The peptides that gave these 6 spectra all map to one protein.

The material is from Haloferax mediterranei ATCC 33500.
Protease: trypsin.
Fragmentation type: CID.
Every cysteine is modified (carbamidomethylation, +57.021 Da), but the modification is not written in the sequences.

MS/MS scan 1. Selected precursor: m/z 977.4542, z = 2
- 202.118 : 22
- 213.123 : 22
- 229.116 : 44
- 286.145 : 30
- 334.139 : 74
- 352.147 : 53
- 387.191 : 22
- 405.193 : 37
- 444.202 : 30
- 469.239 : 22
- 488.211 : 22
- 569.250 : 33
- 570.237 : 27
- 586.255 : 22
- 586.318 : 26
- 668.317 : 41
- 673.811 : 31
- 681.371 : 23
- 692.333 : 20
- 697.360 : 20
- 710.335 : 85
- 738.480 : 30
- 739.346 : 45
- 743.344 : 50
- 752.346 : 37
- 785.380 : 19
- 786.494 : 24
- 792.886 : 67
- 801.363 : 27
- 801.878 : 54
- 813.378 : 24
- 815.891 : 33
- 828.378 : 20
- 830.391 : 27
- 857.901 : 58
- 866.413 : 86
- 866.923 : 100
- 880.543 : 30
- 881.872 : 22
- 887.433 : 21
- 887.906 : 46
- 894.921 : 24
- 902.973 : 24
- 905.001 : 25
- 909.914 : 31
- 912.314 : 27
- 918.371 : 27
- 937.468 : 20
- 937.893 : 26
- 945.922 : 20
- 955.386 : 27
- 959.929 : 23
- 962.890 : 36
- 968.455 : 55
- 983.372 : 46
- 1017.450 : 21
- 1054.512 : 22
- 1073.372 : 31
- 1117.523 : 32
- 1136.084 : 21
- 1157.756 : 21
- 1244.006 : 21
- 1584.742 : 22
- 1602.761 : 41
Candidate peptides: {"TCHGIVAYDVQTGTVEGF": "near certain"}
Fragment ions: 352.147 -> y3; 710.335 -> y7; 937.468 -> y9; 569.250 -> b5; 668.317 -> b6; 739.346 -> b7; 1017.450 -> b9; 752.346 -> b14++; 1602.761 -> b15; 801.878 -> b15++; 866.413 -> b16++; 894.921 -> b17++; 334.139 -> y3-H2O; 692.333 -> y7-H2O; 743.344 -> b14-H2O++; 1584.742 -> b15-H2O; 792.886 -> b15-H2O++; 857.901 -> b16-NH3++; 968.455 -> prec-H2O++

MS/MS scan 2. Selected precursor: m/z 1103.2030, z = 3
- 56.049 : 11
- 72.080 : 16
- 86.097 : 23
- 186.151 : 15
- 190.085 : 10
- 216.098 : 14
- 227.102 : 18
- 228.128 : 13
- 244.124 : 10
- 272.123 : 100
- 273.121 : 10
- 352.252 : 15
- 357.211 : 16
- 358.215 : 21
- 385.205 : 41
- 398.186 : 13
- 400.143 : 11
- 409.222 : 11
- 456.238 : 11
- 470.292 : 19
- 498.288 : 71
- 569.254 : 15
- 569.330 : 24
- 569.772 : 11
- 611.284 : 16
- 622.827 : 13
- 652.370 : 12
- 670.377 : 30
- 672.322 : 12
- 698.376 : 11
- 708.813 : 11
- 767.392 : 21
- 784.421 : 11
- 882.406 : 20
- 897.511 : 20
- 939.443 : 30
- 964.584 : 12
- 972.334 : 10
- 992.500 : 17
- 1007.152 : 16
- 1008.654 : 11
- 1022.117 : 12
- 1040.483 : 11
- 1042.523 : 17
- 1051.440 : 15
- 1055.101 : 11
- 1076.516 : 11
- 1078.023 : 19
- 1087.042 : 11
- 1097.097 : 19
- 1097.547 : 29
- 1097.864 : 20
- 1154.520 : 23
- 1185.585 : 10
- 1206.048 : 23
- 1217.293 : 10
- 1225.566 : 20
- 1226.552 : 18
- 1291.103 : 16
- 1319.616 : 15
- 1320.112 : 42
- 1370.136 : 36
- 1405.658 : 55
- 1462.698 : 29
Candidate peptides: {"N[+0.9840]GVILATGGLGQVYDHTTNAVANTGDGVAMAYR": "near certain"}
Fragment ions: 409.222 -> y3; 767.392 -> y7; 882.406 -> y8; 939.443 -> y9; 1040.483 -> y10; 1154.520 -> y11; 1225.566 -> y12; 1206.048 -> y23++; 1291.103 -> y25++; 1319.616 -> y26++; 1370.136 -> y27++; 1405.658 -> y28++; 272.123 -> b3; 385.205 -> b4; 498.288 -> b5; 569.330 -> b6; 670.377 -> b7; 784.421 -> b9; 897.511 -> b10; 992.500 -> b20++; 569.254 -> y11-NH3++; 652.370 -> b7-H2O; 357.211 -> a4; 1097.547 -> prec-NH3+++; 216.098 -> internal-TN; 273.121 -> internal-NTG; 72.080 -> immonium V; 86.097 -> immonium L/I; 1320.112 -> y26++ M+1

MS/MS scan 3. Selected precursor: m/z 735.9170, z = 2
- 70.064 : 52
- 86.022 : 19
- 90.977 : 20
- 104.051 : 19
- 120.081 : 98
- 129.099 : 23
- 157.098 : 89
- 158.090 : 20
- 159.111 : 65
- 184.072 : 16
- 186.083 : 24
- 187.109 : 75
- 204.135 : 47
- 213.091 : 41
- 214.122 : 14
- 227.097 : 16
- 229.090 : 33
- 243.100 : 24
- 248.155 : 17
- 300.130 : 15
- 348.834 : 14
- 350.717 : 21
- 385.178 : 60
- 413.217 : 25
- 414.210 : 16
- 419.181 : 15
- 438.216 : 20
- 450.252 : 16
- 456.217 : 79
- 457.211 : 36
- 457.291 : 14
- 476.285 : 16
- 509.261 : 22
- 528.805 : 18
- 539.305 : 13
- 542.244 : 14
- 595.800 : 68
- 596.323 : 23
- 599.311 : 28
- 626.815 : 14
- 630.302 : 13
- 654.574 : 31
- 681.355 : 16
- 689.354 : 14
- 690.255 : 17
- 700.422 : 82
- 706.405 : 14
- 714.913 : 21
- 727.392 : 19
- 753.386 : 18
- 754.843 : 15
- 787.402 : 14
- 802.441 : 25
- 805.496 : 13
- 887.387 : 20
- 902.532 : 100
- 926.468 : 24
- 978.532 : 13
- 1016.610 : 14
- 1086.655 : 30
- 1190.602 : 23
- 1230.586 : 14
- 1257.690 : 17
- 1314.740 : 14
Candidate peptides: {"[+43.0058]-LGGNALPELIVFGK": "very likely"}
Fragment ions: 204.135 -> y2; 805.496 -> y7; 902.532 -> y8; 1086.655 -> y10; 1314.740 -> y13; 157.098 -> b1; 214.122 -> b2; 385.178 -> b4; 456.217 -> b5; 187.109 -> y2-NH3; 438.216 -> b5-H2O; 727.392 -> prec-NH3++; 300.130 -> internal-GGNA; 70.064 -> immonium P; 120.081 -> immonium F

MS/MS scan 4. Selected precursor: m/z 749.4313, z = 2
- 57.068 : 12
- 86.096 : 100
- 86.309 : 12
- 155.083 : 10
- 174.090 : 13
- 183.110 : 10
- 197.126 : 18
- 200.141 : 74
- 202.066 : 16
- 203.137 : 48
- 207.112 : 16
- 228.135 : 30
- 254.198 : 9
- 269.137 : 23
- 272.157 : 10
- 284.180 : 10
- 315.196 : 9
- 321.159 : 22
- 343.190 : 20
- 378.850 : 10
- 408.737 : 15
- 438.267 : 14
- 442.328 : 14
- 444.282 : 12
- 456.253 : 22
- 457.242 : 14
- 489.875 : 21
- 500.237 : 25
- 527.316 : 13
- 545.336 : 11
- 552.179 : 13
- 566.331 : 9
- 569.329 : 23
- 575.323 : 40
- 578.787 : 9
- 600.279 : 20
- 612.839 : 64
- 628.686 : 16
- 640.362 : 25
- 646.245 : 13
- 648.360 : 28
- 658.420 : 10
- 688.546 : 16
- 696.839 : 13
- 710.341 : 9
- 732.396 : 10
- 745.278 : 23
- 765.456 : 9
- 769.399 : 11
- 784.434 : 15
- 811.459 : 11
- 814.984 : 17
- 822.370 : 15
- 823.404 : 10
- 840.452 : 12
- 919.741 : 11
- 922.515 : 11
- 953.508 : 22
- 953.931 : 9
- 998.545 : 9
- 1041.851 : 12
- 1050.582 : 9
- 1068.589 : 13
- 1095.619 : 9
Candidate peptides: {"NILDIAEAITLGALA": "near certain"}
Fragment ions: 203.137 -> y2; 444.282 -> y5; 545.336 -> y6; 658.420 -> y7; 228.135 -> b2; 456.253 -> b4; 569.329 -> b5; 640.362 -> b6; 769.399 -> b7; 840.452 -> b8; 527.316 -> y6-H2O; 823.404 -> b8-NH3; 200.141 -> a2; 86.096 -> immonium L/I

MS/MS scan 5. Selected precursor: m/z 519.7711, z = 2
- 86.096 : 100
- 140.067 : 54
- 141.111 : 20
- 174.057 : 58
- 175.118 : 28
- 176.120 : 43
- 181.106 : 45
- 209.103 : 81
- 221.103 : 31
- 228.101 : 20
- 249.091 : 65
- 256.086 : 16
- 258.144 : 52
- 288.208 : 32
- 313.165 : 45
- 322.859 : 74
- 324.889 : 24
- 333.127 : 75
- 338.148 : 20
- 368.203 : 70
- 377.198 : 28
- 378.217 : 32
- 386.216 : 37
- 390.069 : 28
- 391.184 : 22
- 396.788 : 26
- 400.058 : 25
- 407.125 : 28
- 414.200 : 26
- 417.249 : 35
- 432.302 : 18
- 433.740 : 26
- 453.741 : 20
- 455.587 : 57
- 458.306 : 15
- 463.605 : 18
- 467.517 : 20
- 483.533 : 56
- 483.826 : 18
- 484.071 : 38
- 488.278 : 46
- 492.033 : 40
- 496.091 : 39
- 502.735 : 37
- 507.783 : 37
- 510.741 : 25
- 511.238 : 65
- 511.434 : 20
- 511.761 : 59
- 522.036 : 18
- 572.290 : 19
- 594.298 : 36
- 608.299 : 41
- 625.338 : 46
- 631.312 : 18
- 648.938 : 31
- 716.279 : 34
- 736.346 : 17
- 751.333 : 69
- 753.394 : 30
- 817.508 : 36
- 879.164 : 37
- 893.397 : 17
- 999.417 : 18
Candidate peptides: {"DGIQHAEIR": "near certain"}
Fragment ions: 175.118 -> y1; 288.208 -> y2; 417.249 -> y3; 488.278 -> y4; 625.338 -> y5; 753.394 -> y6; 377.198 -> y6++; 433.740 -> y7++; 414.200 -> b4; 751.333 -> b7; 368.203 -> y6-H2O++; 453.741 -> y8-NH3++; 258.144 -> a3; 86.096 -> immonium L/I

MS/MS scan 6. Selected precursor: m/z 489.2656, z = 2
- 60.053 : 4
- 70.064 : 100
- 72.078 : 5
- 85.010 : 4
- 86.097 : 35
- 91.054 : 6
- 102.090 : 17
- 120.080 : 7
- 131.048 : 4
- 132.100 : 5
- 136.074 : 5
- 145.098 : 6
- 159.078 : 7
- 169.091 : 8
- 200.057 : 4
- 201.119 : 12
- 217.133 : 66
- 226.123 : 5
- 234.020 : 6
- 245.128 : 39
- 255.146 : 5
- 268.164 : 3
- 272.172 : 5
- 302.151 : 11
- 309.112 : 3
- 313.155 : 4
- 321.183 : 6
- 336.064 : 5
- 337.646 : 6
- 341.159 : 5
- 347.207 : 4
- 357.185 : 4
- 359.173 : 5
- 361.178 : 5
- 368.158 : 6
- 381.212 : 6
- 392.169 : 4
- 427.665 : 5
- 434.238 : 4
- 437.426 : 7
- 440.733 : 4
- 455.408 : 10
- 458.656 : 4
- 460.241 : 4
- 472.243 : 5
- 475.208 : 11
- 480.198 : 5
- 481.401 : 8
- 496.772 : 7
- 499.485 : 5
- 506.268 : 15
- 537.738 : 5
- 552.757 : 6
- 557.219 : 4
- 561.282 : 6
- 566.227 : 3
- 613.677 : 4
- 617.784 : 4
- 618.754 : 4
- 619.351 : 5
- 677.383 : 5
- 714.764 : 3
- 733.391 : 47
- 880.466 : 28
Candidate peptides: {"PFGGLSFPR": "near certain"}
Fragment ions: 272.172 -> y2; 506.268 -> y4; 619.351 -> y5; 733.391 -> y7; 880.466 -> y8; 440.733 -> y8++; 245.128 -> b2; 302.151 -> b3; 359.173 -> b4; 255.146 -> y2-NH3; 341.159 -> b4-H2O; 217.133 -> a2; 70.064 -> immonium P; 86.097 -> immonium L/I; 120.080 -> immonium F

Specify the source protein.
succinate dehydrogenase (sdhA, I3R8D5).

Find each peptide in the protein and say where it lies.
PFGGLSFPR (112-120), TCHGIVAYDVQTGTVEGF (168-185), NGVILATGGLGQVYDHTTNAVANTGDGVAMAYR (189-221), LGGNALPELIVFGK (382-395), DGIQHAEIR (478-486), NILDIAEAITLGALA (544-558).

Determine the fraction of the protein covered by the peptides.
Coverage 16% (98/615 residues).